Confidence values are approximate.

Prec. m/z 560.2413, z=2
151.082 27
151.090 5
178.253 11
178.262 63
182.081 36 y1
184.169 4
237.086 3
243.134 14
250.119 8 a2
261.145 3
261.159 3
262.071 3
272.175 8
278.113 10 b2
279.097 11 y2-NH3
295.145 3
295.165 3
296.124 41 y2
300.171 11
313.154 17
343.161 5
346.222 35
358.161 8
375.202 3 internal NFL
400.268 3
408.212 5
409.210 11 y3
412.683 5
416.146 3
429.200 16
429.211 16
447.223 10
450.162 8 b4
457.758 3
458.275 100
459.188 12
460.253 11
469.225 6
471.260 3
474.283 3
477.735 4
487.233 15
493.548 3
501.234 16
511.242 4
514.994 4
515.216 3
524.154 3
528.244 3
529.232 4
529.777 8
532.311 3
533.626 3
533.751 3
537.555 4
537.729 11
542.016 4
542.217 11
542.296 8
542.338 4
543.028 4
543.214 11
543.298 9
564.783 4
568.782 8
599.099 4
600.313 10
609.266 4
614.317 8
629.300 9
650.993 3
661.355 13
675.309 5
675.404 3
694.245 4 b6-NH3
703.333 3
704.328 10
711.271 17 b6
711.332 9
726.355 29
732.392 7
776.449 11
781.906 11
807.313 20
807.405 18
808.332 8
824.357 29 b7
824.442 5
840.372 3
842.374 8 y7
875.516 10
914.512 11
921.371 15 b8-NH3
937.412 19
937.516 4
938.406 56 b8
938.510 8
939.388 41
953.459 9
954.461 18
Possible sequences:
- NYGDNFLNY [99%]
Mods: none | Calculated mass: 1118.4669 Da | Error: +1.0 ppm | Share of listed intensity explained: 23% | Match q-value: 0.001 | Measured neutral mass: 1118.468 Da

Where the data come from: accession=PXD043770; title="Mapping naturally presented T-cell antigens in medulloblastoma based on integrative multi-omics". Species: Homo sapiens. Conditions of this sample: material: brain tumor tissue; clinical group: medulloblastoma; extract: HLA class I immunoprecipitation (W6/32). No protease digestion was performed before the peptides were measured. Fragmentation: CID; instrument: Orbitrap Fusion Lumos.